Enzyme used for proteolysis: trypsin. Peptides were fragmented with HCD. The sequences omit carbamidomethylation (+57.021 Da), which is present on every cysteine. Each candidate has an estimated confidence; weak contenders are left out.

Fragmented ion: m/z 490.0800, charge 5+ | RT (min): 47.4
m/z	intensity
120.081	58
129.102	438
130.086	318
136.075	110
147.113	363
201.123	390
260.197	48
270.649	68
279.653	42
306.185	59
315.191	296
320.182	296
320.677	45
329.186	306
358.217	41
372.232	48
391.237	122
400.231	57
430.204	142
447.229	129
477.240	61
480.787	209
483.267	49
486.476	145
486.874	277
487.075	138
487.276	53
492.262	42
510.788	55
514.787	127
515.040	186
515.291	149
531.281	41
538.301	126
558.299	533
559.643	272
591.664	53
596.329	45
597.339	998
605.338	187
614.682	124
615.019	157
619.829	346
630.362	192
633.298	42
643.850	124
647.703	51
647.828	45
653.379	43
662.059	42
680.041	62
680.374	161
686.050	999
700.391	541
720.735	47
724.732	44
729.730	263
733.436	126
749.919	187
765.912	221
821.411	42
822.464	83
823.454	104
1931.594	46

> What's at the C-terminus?
K, lysine.

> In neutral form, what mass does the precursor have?
The neutral mass is 2445.364 Da, from (m/z − 1.00728) × 5.

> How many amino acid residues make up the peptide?
The peptide is 21 residues long.

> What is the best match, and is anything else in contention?
GTRDKVLIRIMVSRSEVDMLK, very high

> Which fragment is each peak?
147.11 (y1 +K), 260.20 (y2 +L), 391.24 (y3 +M), 605.34 (y5 +VD), 821.41 (y7 +SE), 647.83 (y11++), 559.64 (y14+++ +IRI), 597.34 (y15+++ +L), 630.36 (y16+++ +V), 430.20 (b4), 558.30 (b5 +K), 279.65 (b5++), 329.19 (b6++ +V), 614.68 (b16+++), 647.70 (b17+++ +V), 686.05 (b18+++ +D), 729.73 (b19+++ +M), 129.10 (y1-H2O), 130.09 (y1-NH3), 270.65 (b5-H2O++), 320.18 (b6-H2O++), 320.68 (b6-NH3++), 486.48 (precursor-H2O^5), 400.23 (int(RDK)), 615.02 (b16+++ isotope)